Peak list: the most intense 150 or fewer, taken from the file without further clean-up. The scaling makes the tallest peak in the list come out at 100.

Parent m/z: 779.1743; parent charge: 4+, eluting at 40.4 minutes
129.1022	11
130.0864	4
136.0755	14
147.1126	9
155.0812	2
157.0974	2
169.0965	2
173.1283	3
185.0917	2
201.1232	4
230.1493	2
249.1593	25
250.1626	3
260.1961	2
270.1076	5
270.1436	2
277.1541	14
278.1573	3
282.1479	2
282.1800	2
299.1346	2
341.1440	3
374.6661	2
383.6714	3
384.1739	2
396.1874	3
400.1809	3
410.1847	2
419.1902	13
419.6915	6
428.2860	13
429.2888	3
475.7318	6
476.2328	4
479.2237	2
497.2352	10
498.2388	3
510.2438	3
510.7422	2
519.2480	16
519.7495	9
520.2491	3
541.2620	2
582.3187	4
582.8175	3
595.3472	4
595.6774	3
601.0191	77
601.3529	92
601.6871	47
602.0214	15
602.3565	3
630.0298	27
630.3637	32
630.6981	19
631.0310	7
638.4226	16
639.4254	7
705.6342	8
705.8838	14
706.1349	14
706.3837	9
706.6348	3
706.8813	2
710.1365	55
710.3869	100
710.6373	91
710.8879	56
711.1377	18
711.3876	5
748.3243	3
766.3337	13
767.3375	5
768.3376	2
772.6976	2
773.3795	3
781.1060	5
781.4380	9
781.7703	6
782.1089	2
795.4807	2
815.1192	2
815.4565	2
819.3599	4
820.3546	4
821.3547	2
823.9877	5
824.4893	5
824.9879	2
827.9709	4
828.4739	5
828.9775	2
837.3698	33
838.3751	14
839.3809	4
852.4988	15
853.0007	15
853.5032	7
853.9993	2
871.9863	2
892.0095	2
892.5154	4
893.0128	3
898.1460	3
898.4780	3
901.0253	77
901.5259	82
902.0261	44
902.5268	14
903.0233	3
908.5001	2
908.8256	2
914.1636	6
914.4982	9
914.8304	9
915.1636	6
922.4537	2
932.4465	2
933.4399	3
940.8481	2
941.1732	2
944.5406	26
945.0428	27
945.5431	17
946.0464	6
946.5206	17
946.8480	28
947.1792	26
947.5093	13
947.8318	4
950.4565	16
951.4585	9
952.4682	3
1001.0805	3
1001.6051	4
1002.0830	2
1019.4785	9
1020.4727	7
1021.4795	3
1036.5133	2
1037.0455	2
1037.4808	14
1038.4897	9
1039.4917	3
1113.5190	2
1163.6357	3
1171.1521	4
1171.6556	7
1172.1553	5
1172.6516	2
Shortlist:
#1 LYPPSNTPGDALSPGGGLRPNGQTKPLPALK, high
Modifications: none; Calculated mass: 3112.6669 Da; Precursor error: +0.4 ppm; Intensity explained: 76%; Backbone bonds with an ion: 13 of 30; From protein: Egl nine homolog 1 (EGLN1, Q9GZT9); Taxon: Homo sapiens; Order not fixed by the main ion series: L1-Y2, P4-T7, P8-A11, G17-K25, P26-L27, P28-A29
Explained peaks:
y1	147.1126
y2	260.1961
y4	428.2860
y6	638.4226
y15++	795.4807
y16++	823.9877
y17++	852.4988
y18++	901.0253
y18+++	601.0191
y19++	944.5406
y19+++	630.0298
y20++	1001.0805
y24++	1171.1521
y24+++	781.1060
y28+++	914.1636
y29+++	946.5206
y29++++	710.1365
b2	277.1541
b7	773.3795
b11	1113.5190
y1-H2O	129.1022
y1-NH3	130.0864
y18-NH3++	892.5154
a2	249.1593
int. PGD	270.1076
int. LPA	282.1800
int. PSN	299.1346
int. PGDA	341.1440
int. PPSN	396.1874
int. PSNT	400.1809
int. PPSNT	497.2352
int. PGDALS	541.2620
imm Y	136.0755
a2 M+1	250.1626
b2 M+1	278.1573
y4 M+1	429.2888
int. PPSNT M+1	498.2388
y18+++ M+1	601.3529
y18+++ M+2	601.6871
y18+++ M+3	602.0214
y19+++ M+1	630.3637
y19+++ M+2	630.6981
y19+++ M+3	631.0310
y6 M+1	639.4254
y29++++ M+1	710.3869
y29++++ M+2	710.6373
y29++++ M+3	710.8879
y24+++ M+1	781.4380
y24+++ M+2	781.7703
y24+++ M+3	782.1089
y16++ M+1	824.4893
y16++ M+2	824.9879
y17++ M+1	853.0007
y17++ M+2	853.5032
y17++ M+3	853.9993
y18-NH3++ M+1	893.0128
y18++ M+1	901.5259
y18++ M+2	902.0261
y18++ M+3	902.5268
y28+++ M+1	914.4982
y28+++ M+2	914.8304
y28+++ M+3	915.1636
y19++ M+1	945.0428
y19++ M+2	945.5431
y19++ M+3	946.0464
y29+++ M+1	946.8480
y29+++ M+2	947.1792
y29+++ M+3	947.5093
y24++ M+1	1171.6556
y24++ M+2	1172.1553
y24++ M+3	1172.6516

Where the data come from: The sample was sourced from Homo sapiens. Sample details: strain: HEK293T; medium: DMEM with 10% fetal calf serum and 2 mM glutamine; method: Q Exactive, HCD, label-free. Fragmentation = HCD.